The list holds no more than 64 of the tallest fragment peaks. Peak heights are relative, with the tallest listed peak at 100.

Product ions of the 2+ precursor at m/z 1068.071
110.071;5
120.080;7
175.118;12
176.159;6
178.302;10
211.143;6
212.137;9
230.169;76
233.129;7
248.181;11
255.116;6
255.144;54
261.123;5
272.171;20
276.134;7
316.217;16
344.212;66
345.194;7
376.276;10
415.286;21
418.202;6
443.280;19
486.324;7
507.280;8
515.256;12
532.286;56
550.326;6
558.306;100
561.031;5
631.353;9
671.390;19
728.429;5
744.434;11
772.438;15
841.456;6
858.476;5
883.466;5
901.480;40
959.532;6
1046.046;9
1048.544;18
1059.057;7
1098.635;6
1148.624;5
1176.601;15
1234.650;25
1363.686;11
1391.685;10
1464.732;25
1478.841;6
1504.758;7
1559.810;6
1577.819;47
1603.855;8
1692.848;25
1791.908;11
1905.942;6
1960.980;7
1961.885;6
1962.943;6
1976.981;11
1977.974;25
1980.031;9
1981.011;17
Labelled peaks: 175.12 -> y1, 272.17 -> y2, 532.29 -> y4, 631.35 -> y5, 744.43 -> y6, 858.48 -> y7, 959.53 -> y8, 1234.65 -> y10, 1363.69 -> y11, 1464.73 -> y12, 1577.82 -> y13, 1692.85 -> y14, 1791.91 -> y15, 344.21 -> b1, 443.28 -> b2, 558.31 -> b3, 671.39 -> b4, 772.44 -> b5, 901.48 -> b6, 1048.54 -> b7, 1176.60 -> b8, 1391.69 -> b10, 1504.76 -> b11, 1603.86 -> b12, 1960.98 -> b15, 255.14 -> y2-NH3, 418.20 -> y3-NH3, 515.26 -> y4-NH3, 841.46 -> y7-NH3, 1559.81 -> y13-H2O, 883.47 -> b6-H2O, 316.22 -> a1, 415.29 -> a2, 1059.06 -> precursor-H2O++, 233.13 -> int PY-CO, 261.12 -> int PY, 276.13 -> int FQ, 120.08 -> imm. F, 230.17 -> cleaved tag
Likeliest peptide: [+229.1629]-NVDLTEFQTNLVPYPR - 0.99
Modified residues: a TMT 6/10/11-plex tag on the N-terminus; Elemental formula: C94[13C]4H152N23[15N]O29; Theoretical neutral mass: 2134.1262 Da; Explained intensity: 80%; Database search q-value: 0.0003; Precursor neutral mass: 2134.127 Da

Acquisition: Organisms in this study: Homo sapiens and Mus musculus. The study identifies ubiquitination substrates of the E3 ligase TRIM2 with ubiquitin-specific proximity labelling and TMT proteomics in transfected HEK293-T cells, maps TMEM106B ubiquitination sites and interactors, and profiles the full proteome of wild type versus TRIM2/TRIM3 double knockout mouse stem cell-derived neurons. Conditions of this sample: method: TMT isobaric labelling, high pH reversed-phase fractionation, nanoLC-MS/MS DDA; fraction: fraction 3. Digest: trypsin. The fragmentation method was HCD.